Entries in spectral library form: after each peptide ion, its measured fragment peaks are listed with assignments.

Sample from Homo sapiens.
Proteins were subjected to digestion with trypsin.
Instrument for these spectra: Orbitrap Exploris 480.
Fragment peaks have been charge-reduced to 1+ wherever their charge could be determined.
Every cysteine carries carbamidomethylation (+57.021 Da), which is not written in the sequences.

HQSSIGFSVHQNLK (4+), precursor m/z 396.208
• mz[155.093] = 26
• mz[159.113] = 19
• mz[173.071] = 34
• mz[177.102] = 84
• mz[196.145] = 22
• mz[197.129] = 100
• mz[197.595] = 16
• mz[205.097] = 25
• mz[211.100] = 17
• mz[225.098] = 20
• mz[225.123] = 16
• mz[234.145] = 42
• mz[242.648] = 26
• mz[249.098] = 26 <b(2)-NH3+>
• mz[251.150] = 18
• mz[266.125] = 70 <b(2)+>
• mz[274.118] = 16 <int. GFS-H2O>
• mz[292.129] = 16 <int. GFS>
• mz[320.183] = 30 <y(5)++>
• mz[334.163] = 31
• mz[342.678] = 16
• mz[346.174] = 31
• mz[353.190] = 18
• mz[371.204] = 48
• mz[384.521] = 64
• mz[390.524] = 17
• mz[398.185] = 21
• mz[404.168] = 21
• mz[413.233] = 36 <y(7)++>
• mz[422.178] = 63 <b(4)-H2O+>
• mz[440.189] = 86 <b(4)+>
• mz[455.706] = 39
• mz[464.711] = 23
• mz[468.209] = 25
• mz[484.288] = 38 <y(4)-H2O+>
• mz[486.767] = 16 <y(8)++>
• mz[502.299] = 19 <y(4)+>
• mz[515.277] = 69 <y(9)++>
• mz[639.358] = 56 <y(5)+>
• mz[825.458] = 30 <y(7)+>
Probability: 0.99

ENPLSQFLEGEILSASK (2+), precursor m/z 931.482
• mz[199.181] = 9 <int. IL-CO>
• mz[201.123] = 8 <int. LS>
• mz[211.144] = 9 <int. PL>
• mz[226.082] = 11 <b(2)-H2O+>
• mz[227.175] = 11 <int. IL>
• mz[234.145] = 9 <y(2)+>
• mz[243.134] = 7 <int. LE>
• mz[244.093] = 24 <b(2)+>
• mz[280.166] = 10 <int. PLS-H2O>
• mz[298.176] = 12 <int. PLS>
• mz[305.183] = 6 <y(3)+>
• mz[323.135] = 10 <b(3)-H2O+>
• mz[341.146] = 11 <b(3)+>
• mz[356.218] = 7 <int. EIL>
• mz[392.214] = 23 <y(4)+>
• mz[408.224] = 6
• mz[426.235] = 19 <int. PLSQ>
• mz[436.218] = 14 <b(4)-H2O+>
• mz[505.297] = 19 <y(5)+>
• mz[523.249] = 8 <b(5)-H2O+>
• mz[618.381] = 11 <y(6)+>
• mz[651.310] = 7 <b(6)-H2O+>
• mz[793.373] = 7
• mz[800.933] = 8 <y(15)-H2O++>
• mz[804.446] = 36 <y(8)+>
• mz[809.938] = 100 <y(15)++>
• mz[815.429] = 9
• mz[915.481] = 6 <y(9)-H2O+>
• mz[921.458] = 9
• mz[921.956] = 11
• mz[933.489] = 34 <y(9)+>
• mz[1046.575] = 35 <y(10)+>
• mz[1193.641] = 50 <y(11)+>
• mz[1304.684] = 7 <y(12)-NH3+>
• mz[1321.708] = 21 <y(12)+>
• mz[1391.677] = 7
• mz[1392.664] = 7
• mz[1408.733] = 68 <y(13)+>
• mz[1521.804] = 6 <y(14)+>
• mz[1618.868] = 8 <y(15)+>
Probability: 0.99

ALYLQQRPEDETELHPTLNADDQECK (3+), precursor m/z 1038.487
• mz[235.119] = 8 <int. HP>
• mz[251.150] = 6 <int. LH>
• mz[307.143] = 42 <y(2)+>
• mz[348.192] = 16 <b(3)+>
• mz[418.175] = 8 <y(3)-H2O+>
• mz[547.218] = 8 <y(4)-NH3+>
• mz[564.244] = 13 <y(4)+>
• mz[645.785] = 14 <y(11)++>
• mz[679.271] = 17 <y(5)+>
• mz[714.312] = 14 <y(12)++>
• mz[727.325] = 7
• mz[787.378] = 7 <b(13)++>
• mz[794.297] = 6 <y(6)+>
• mz[865.332] = 7 <y(7)+>
• mz[873.494] = 11 <b(7)+>
• mz[898.452] = 13
• mz[912.449] = 38 <b(15)++>
• mz[950.424] = 6 <y(16)++>
• mz[979.379] = 13 <y(8)+>
• mz[984.429] = 6
• mz[1032.487] = 9 <prec-H2O+++>
• mz[1032.818] = 22 <prec-NH3+++>
• mz[1092.462] = 10 <y(9)+>
• mz[1193.509] = 9 <y(10)+>
• mz[1214.616] = 23 <b(10)+>
• mz[1218.095] = 12 <b(21)++>
• mz[1272.553] = 6 <y(11)-H2O+>
• mz[1273.544] = 7 <y(11)-NH3+>
• mz[1275.610] = 14 <b(22)++>
• mz[1290.562] = 100 <y(11)+>
• mz[1339.641] = 6 <b(23)++>
• mz[1343.661] = 6 <b(11)+>
• mz[1404.161] = 12 <b(24)++>
• mz[1427.621] = 7 <y(12)+>
• mz[1545.758] = 8 <a(13)+>
• mz[1573.749] = 39 <b(13)+>
• mz[1658.840] = 17 <a(14)+>
• mz[1686.833] = 53 <b(14)+>
• mz[1795.902] = 8 <a(15)+>
• mz[1823.892] = 23 <b(15)+>
Probability: 0.99